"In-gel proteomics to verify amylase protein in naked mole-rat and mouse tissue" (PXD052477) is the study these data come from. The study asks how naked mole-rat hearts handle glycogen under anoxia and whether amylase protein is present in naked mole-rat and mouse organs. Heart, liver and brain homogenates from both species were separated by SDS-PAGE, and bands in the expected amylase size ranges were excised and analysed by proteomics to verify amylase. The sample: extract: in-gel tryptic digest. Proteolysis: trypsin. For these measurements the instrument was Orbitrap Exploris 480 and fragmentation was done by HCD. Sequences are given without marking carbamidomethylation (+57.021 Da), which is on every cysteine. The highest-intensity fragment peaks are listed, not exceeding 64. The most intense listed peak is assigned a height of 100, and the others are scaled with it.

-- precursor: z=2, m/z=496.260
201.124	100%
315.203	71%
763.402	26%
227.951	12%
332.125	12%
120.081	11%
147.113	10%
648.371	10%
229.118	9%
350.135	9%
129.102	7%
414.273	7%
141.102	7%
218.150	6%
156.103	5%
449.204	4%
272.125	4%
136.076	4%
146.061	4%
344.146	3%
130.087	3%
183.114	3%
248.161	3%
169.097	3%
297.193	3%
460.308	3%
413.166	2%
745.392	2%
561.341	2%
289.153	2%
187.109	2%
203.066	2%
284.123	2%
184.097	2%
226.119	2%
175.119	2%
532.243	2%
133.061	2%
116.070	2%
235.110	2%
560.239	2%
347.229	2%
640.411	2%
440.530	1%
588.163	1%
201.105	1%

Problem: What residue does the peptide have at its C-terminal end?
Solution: Lysine (K)

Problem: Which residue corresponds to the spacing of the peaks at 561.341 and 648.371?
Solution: That is a gap of 87.030, so it matches serine (S) (residue mass 87.032).

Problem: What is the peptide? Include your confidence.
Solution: DIDSFVPAK
Conf.: near certain

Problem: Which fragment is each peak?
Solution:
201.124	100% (a2)
315.203	71% (y3)
763.402	26% (y7)
227.951	12% (?)
332.125	12% (int DSF-H2O)
120.081	11% (F immonium)
147.113	10% (y1)
648.371	10% (y6)
229.118	9% (b2)
350.135	9% (int DSF)
129.102	7% (y1-H2O)
414.273	7% (y4)
141.102	7% (int PA-CO)
218.150	6% (y2)
156.103	5% (?)
449.204	4% (int DSFV)
272.125	4% (?)
136.076	4% (?)
146.061	4% (?)
344.146	3% (b3)
130.087	3% (y1-NH3)
183.114	3% (?)
248.161	3% (?)
169.097	3% (int PA)
297.193	3% (y3-H2O)
460.308	3% (?)
413.166	2% (b4-H2O)
745.392	2% (y7-H2O)
561.341	2% (y5)
289.153	2% (?)
187.109	2% (?)
203.066	2% (int DS)
284.123	2% (?)
184.097	2% (?)
226.119	2% (?)
175.119	2% (?)
532.243	2% (?)
133.061	2% (?)
116.070	2% (?)
235.110	2% (?)
560.239	2% (b5-H2O)
347.229	2% (?)
640.411	2% (?)
440.530	1% (?)
588.163	1% (?)
201.105	1% (?)

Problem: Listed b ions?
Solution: b2 and b3.

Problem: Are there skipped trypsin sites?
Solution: No site was missed.